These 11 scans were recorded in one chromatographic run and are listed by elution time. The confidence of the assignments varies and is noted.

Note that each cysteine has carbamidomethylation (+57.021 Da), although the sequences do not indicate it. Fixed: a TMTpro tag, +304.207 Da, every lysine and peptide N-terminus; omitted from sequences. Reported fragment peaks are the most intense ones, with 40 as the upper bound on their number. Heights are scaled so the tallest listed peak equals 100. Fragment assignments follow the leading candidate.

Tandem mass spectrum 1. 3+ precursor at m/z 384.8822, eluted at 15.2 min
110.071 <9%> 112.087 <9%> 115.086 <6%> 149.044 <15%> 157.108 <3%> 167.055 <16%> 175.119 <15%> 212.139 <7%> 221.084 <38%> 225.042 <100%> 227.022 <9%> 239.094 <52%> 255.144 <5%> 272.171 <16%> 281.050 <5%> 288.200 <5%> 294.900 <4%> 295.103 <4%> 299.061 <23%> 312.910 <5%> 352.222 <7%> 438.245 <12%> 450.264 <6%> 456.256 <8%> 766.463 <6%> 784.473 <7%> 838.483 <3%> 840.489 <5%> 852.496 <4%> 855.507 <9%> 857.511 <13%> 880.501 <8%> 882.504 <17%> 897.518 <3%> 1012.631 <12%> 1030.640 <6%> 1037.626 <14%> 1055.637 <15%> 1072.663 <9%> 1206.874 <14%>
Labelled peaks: -
Match: not identified
Measured neutral mass: 1151.625 Da

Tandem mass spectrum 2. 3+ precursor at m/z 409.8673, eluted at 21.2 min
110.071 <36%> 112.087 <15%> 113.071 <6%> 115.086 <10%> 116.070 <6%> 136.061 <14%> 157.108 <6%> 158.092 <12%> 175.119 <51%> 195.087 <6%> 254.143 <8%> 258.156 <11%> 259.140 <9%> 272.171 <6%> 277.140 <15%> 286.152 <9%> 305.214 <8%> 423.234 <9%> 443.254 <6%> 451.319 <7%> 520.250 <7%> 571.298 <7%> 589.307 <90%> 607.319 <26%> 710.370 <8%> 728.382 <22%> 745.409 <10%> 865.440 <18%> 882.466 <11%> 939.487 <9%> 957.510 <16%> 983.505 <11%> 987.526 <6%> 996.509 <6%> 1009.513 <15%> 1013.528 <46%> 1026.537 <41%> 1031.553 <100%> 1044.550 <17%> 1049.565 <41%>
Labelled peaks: -
Match: no reliable match
Measured neutral mass: 1226.580 Da

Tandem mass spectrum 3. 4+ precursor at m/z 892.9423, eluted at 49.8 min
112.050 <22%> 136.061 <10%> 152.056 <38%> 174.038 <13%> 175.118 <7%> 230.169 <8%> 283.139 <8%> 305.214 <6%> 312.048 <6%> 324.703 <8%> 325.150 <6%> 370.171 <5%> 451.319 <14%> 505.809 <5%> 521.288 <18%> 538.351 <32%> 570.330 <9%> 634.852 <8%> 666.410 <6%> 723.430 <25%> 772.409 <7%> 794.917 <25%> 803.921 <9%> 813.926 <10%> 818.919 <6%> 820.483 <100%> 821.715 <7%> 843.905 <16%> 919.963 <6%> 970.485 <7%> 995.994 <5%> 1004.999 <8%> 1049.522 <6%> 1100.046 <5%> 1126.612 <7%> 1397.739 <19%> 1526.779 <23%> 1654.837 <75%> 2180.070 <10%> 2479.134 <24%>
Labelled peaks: 451.319 y1 +K | 538.351 y2 +S | 666.410 y3 +Q | 723.430 y4 +G | 820.483 y5 +P | 521.288 b2 +TD | 505.809 b4^2 +GK | 570.330 b5^2 +E | 634.852 b6^2 +E | 1397.739 b7 +E | 1526.779 b8 +E | 1654.837 b9 +Q | 919.963 b11^2 +PS | 970.485 b12^2 +T | 1049.522 b14^2 +SA | 1100.046 b15^2 +T | 324.703 y3-H2O^2 | 818.919 b9-H2O^2 | 1004.999 b13-H2O^2 | 283.139 internal PGQ | 370.171 internal PGQS | 305.214 intact tag
Match: TDGKEEEEQPSTSATQSS[Phospho]PAPGQSK [75%] / TDGKEEEEQPSTSATQS[Phospho]SPAPGQSK [20%]
The site of the modification is ambiguous.
Measured neutral mass: 3567.740 Da

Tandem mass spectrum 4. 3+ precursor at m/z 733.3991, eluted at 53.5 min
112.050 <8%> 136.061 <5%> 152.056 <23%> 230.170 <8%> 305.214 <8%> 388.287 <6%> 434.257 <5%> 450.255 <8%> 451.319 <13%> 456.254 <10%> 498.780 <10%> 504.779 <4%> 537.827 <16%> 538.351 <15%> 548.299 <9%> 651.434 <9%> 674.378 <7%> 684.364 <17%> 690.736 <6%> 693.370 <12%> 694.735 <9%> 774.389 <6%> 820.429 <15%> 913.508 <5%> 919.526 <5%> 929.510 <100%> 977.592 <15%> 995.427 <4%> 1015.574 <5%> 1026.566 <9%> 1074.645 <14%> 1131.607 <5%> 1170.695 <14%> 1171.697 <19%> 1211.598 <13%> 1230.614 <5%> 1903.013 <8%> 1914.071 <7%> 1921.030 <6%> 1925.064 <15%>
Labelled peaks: 451.319 y1 +K | 538.351 y2 +S | 651.434 y3 +L | 977.592 y6 +PTQ | 1074.645 y7 +P | 537.827 y7^2 | 1171.697 y8 +P | 929.510 b6-H3PO4 | 1026.566 b7-H3PO4 | 305.214 intact tag
Match: RPSNST[Phospho]PPPTQLSK [45%] / RPSNS[Phospho]TPPPTQLSK [30%] / RPS[Phospho]NSTPPPTQLSK [10%]
The site of the modification is ambiguous.
Measured neutral mass: 2197.175 Da

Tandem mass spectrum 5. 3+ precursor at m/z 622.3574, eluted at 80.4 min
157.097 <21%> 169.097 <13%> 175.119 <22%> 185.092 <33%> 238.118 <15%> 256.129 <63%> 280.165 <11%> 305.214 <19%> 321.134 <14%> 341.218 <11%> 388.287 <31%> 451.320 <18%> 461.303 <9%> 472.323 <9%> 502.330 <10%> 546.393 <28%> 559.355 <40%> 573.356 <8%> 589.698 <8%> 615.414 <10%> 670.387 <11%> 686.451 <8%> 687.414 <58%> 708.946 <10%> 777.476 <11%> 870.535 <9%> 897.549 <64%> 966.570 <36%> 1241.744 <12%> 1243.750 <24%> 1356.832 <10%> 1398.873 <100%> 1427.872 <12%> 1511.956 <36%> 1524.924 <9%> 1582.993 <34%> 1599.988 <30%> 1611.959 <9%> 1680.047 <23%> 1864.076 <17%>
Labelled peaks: 175.119 y1 +R | 472.323 y4 +VVV | 559.355 y5 +S | 589.698 parent-H3PO4^3 | 305.214 intact tag
Match: AKLMSS[Phospho]SVVVR [30%] / AKLMS[Phospho]SSVVVR [25%]
The site of the modification is ambiguous.
Measured neutral mass: 1864.050 Da

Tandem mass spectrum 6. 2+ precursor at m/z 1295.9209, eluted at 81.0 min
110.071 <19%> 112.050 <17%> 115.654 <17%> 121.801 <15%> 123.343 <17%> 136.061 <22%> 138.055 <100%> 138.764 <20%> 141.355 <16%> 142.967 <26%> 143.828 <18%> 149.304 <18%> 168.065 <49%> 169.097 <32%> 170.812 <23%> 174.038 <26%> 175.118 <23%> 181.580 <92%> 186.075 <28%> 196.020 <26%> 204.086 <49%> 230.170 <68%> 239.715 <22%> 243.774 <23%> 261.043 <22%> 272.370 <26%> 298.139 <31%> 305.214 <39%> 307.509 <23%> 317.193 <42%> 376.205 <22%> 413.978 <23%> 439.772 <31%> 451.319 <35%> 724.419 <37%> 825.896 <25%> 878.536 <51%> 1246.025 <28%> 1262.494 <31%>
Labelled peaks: -
Match: unidentified
Measured neutral mass: 2589.827 Da

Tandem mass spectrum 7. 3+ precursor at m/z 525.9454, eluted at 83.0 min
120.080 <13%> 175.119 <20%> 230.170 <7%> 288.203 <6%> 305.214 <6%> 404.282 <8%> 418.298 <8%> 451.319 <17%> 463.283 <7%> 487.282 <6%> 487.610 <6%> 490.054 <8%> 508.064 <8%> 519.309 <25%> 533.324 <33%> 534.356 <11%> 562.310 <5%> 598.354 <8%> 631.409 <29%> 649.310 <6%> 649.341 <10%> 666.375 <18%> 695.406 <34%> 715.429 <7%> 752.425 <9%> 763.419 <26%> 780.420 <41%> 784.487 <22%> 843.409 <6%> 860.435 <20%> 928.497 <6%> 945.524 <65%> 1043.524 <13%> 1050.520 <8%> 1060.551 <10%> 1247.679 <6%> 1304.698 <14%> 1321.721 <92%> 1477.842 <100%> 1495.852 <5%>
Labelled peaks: -
Match: no confident match
Measured neutral mass: 1574.814 Da

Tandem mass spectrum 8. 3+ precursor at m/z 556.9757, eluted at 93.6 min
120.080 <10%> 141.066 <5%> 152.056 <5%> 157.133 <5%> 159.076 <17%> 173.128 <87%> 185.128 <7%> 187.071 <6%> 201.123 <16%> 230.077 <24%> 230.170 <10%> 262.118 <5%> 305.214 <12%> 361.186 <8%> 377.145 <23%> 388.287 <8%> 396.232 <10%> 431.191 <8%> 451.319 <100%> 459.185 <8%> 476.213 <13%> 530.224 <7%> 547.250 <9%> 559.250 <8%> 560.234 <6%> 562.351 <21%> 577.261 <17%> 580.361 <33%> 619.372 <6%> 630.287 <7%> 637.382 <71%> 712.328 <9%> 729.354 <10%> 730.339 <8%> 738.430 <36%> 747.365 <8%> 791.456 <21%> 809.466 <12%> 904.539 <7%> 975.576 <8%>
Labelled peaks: 451.319 y1 +K | 580.361 y2 +E | 747.365 y3 +S[Phospho] | 809.466 b4 | 562.351 y2-H2O | 729.354 y3-H2O | 730.339 y3-NH3 | 791.456 b4-H2O | 904.539 b5-H2O | 305.214 intact tag
Match: EIVYLS[Phospho]EK [55%]
Measured neutral mass: 1667.905 Da

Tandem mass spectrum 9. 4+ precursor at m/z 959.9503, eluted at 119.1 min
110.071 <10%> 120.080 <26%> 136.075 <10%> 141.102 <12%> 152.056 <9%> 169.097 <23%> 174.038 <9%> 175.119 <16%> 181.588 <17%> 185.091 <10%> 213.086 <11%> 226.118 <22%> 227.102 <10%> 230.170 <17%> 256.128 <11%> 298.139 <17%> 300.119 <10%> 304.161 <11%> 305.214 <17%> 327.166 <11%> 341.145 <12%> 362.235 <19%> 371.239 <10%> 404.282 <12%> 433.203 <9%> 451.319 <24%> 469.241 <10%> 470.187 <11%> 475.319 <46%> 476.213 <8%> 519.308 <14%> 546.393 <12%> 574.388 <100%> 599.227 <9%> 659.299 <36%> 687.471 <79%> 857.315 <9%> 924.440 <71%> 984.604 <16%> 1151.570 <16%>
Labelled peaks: 175.119 y1 +R | 304.161 y2 +E | 433.203 y3 +E | 659.299 y5 +PE | 362.235 b1 +G | 475.319 b2 +L | 574.388 b3 +V | 687.471 b4 +L | 984.604 b7 +PAE | 924.440 y8-H3PO4 | 1151.570 y10-H3PO4 | 546.393 a3 | 141.102 internal PA-CO | 169.097 internal PA | 185.091 internal PD-CO | 213.086 internal PD | 226.118 internal PQ | 227.102 internal EP | 298.139 internal PAE | 300.119 internal PDS | 341.145 internal PQD | 470.187 internal PQDE | 599.227 internal PQDEE | 120.080 immonium F | 305.214 intact tag
Match: GLVLPAEPDSGFPQDEEEEMLNLPVS[Phospho]PEEER [90%]
Mass error: +0.2 ppm; Explained intensity: 77%; Cleavages seen: 9 of 30; Measured neutral mass: 3835.772 Da

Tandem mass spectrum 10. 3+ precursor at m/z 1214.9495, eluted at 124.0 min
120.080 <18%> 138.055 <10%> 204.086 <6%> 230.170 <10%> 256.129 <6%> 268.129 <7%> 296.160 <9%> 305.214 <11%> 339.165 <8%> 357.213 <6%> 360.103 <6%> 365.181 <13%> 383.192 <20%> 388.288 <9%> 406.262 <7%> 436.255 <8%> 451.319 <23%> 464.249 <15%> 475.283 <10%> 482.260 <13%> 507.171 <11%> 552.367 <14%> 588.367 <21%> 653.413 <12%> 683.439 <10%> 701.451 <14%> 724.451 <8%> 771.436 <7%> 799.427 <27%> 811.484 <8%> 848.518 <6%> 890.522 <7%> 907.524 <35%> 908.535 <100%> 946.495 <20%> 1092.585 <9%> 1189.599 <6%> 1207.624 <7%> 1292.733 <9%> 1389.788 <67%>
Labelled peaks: 451.319 y1 +K | 552.367 y2 +T | 653.413 y3 +T | 724.451 y4 +A | 811.484 y5 +S | 908.535 y6 +P | 1292.733 y10 | 1389.788 y11 +P | 406.262 b1 +T | 799.427 b4 +S[Phospho]LL | 946.495 b5 +F | 890.522 y6-H2O | 475.283 b2-H3PO4 | 588.367 b3-H3PO4 | 701.451 b4-H3PO4 | 848.518 b5-H3PO4 | 1092.585 b7-H3PO4 | 1207.624 b8-H3PO4 | 771.436 a4 | 256.129 internal PSA | 296.160 internal PPT | 360.103 internal EDD | 383.192 internal PPTS | 482.260 internal PPTSV | 507.171 internal FEDD | 120.080 immonium F | 305.214 intact tag
Match: TS[Phospho]LLFEDDAESGSSLFGLPPTSVPSATTK [98%]
Mass error: +0.4 ppm; Explained intensity: 77%; Cleavages seen: 11 of 28; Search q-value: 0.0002; Measured neutral mass: 3641.827 Da

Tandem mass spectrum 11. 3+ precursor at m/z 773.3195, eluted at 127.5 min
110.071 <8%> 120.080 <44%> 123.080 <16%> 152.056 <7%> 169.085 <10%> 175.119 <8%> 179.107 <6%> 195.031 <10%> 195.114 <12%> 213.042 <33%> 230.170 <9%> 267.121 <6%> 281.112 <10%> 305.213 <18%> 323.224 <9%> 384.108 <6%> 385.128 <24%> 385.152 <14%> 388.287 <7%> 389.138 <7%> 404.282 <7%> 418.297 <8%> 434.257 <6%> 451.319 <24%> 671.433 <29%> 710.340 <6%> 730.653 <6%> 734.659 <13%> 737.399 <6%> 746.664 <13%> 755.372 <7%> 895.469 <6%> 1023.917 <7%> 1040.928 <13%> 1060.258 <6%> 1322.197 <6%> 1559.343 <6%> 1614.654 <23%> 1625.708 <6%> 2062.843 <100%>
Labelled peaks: -
Match: no reliable match
Measured neutral mass: 2316.937 Da

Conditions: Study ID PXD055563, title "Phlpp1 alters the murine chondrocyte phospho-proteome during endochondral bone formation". The origin of the sample is Mus musculus. The sample: material: chondrocytes; extract: phosphopeptide enriched (Fe-NTA); fraction: 01. The proteins had been digested by trypsin. Data were collected on Orbitrap Fusion Lumos.